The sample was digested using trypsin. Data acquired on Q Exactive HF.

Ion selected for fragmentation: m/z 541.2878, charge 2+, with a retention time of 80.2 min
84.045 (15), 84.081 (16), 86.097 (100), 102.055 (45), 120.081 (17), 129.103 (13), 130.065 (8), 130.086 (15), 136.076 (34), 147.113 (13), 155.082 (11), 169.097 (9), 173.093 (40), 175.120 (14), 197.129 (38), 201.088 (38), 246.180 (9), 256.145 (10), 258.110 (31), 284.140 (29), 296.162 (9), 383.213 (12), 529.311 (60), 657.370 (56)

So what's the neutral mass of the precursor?
Subtract 1.00728 from the m/z and multiply the result by 2: 1080.561 Da.

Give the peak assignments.
y1 147.113
y2 246.180
y4 529.311
y6 657.370
b3 296.162
y1-H2O 129.103
y1-NH3 130.086
a1 84.045
a2 197.129
int(AP) 169.097
int(AE-CO) 173.093
int(AE) 201.088
int(PW-CO) 256.145
int(AEG) 258.110
int(PW) 284.140
imm. K-NH3 84.081
imm. L/I 86.097
imm. E 102.055

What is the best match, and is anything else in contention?
(pyro)-QIAEGAPWVK, probability 99%

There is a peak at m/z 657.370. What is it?
The annotation at m/z 657.370 is y6, which stands for the last 6 residues (GAPWVK), charge 1+.